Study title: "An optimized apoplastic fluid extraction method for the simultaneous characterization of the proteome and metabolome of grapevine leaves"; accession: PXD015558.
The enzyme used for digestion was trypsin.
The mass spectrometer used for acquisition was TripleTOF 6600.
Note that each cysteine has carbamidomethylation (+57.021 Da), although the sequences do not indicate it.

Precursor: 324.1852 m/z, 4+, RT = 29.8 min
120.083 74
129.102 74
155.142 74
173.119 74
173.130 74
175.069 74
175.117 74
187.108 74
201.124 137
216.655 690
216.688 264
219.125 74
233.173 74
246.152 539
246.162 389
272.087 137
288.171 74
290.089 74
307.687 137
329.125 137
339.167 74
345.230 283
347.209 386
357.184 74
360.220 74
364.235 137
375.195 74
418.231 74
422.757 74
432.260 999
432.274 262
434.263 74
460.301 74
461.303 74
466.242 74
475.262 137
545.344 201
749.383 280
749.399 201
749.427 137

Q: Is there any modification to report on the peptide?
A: None.

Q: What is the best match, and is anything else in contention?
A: KAFIDSSISVAR, near certain

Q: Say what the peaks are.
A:
175.117	y1
246.152	y2
345.230	y3
173.119	y3²⁺
432.260	y4
545.344	y5
360.220	y7²⁺
347.209	b3
460.301	b4
288.171	b5²⁺
749.383	b7
375.195	b7²⁺
475.262	b9²⁺
307.687	y6-H2O²⁺
466.242	b9-H2O²⁺
173.130	internal SI-CO
175.069	internal SS
187.108	internal SV
201.124	internal SI
120.083	Imm-F

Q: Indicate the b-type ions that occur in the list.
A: b3, b4, b5, b7 and b9.

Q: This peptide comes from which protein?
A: Chitotriosidase-1 (CHIT1_8, A0A438C8K0), residues 164 to 175 (shared; other genes: 2).

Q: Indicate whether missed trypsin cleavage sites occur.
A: 1: after K1.